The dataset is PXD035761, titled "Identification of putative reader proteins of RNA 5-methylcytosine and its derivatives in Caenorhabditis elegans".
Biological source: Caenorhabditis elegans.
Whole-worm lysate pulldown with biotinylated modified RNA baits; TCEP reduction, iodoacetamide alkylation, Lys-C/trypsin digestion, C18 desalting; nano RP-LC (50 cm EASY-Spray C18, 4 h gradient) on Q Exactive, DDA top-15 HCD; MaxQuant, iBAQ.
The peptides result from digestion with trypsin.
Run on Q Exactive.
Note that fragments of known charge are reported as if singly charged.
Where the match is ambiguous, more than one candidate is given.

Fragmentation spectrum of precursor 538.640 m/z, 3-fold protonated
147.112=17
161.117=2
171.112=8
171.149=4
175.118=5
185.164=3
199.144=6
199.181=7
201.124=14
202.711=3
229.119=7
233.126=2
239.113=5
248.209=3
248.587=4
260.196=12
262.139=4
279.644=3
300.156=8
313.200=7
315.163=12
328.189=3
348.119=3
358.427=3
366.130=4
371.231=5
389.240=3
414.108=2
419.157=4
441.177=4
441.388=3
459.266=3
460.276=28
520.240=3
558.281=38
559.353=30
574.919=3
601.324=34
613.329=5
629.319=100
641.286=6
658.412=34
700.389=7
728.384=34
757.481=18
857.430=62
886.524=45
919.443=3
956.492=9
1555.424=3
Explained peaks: 147.11 (y1 +K) | 260.20 (y2 +L) | 389.24 (y3 +E) | 460.28 (y4 +A) | 658.41 (y6 +VV) | 757.48 (y7 +V) | 886.52 (y8 +E) | 313.20 (b3 +RGV) | 558.28 (b5 +MN) | 279.64 (b5++) | 629.32 (b6 +A) | 315.16 (b6++) | 728.38 (b7 +V) | 857.43 (b8 +E) | 956.49 (b9 +V) | 371.23 (y3-H2O) | 601.32 (a6) | 700.39 (a7) | 171.11 (internal AV) | 171.15 (internal VV-CO) | 199.14 (internal VV) | 201.12 (internal VE-CO) | 229.12 (internal VE) | 300.16 (internal AVE) | 328.19 (internal VEV)
Peptide candidates: {"RGVMNAVEVVVAELK": 0.99}
Mods: none
Formula: C70H124N20O21S
Monoisotopic mass: 1612.8971 Da
Share of listed intensity explained: 81%
Backbone bonds with an ion: 10 of 14
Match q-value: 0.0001
Species: Caenorhabditis elegans
Order taken from the database: R1-V3, M4-N5